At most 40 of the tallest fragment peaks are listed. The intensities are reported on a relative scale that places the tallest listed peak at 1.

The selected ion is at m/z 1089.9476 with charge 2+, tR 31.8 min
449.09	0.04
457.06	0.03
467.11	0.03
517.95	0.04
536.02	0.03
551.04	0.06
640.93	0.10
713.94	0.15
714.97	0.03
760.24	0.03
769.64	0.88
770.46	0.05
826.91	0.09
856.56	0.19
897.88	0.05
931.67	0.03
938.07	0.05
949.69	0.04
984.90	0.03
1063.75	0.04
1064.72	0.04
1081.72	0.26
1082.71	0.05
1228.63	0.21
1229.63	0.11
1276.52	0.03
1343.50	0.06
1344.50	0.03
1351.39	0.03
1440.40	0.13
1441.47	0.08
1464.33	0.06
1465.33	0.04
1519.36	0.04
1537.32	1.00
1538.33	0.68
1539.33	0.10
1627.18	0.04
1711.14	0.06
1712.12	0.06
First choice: EC[Propionamide]YC[Propionamide]PPDFPSALYC[Propionamide]DSR
Match confidence: near certain
Theoretical neutral mass: 2177.8856 Da | Precursor mass error: -2.3 ppm | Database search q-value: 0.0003
Labelled peaks: {"551.04": "y4", "713.94": "y5", "826.91": "y6", "769.64": "y13++", "856.56": "y14++", "467.11": "b3", "640.93": "b4", "449.09": "b3-H2O", "1081.72": "parent-NH3++", "714.97": "y5 iso1"}

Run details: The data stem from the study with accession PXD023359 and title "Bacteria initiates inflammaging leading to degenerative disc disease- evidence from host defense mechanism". Sampled organism(s): Homo sapiens. Conditions of this sample: clinical group: normal disc. Proteins were cut into peptides with trypsin. Mass spectrometer: LTQ Orbitrap Velos. Fragmentation method: CID. Expect fragment mass errors of up to 0.5 m/z.